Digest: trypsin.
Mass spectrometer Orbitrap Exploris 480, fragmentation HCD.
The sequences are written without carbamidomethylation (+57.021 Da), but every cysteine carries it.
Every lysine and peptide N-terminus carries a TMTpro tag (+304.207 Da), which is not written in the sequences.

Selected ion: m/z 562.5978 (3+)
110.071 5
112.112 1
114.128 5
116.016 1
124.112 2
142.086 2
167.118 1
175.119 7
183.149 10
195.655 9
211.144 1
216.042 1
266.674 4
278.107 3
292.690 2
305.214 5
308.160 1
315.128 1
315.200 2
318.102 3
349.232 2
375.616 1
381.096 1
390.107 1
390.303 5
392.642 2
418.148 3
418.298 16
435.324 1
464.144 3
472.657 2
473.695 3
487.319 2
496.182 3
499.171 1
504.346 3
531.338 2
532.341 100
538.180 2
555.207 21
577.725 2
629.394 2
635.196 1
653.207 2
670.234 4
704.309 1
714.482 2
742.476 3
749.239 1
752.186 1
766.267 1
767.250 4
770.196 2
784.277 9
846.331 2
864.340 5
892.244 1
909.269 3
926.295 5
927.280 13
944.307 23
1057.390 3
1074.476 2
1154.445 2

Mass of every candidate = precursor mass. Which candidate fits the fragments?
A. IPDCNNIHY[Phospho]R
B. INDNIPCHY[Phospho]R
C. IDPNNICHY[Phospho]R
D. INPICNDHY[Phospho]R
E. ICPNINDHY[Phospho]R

The answer is D.

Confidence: 99%
Peak labels:
- 175.119: y1
- 418.148: y2
- 555.207: y3
- 278.107: y3²⁺
- 670.234: y4
- 784.277: y5
- 392.642: y5²⁺
- 944.307: y6
- 472.657: y6²⁺
- 1057.390: y7
- 1154.445: y8
- 577.725: y8²⁺
- 418.298: b1
- 532.341: b2
- 629.394: b3
- 742.476: b4
- 538.180: y3-NH3
- 653.207: y4-NH3
- 766.267: y5-H2O
- 767.250: y5-NH3
- 926.295: y6-H2O
- 927.280: y6-NH3
- 464.144: y6-NH3²⁺
- 390.303: a1
- 504.346: a2
- 714.482: a4
- 183.149: int. PI-CO
- 211.144: int. PI
- 381.096: int. HY[Phospho]
- 390.107: int. CND
- 110.071: immonium H
- 216.042: immonium Y(ph)
- 305.214: cleaved tag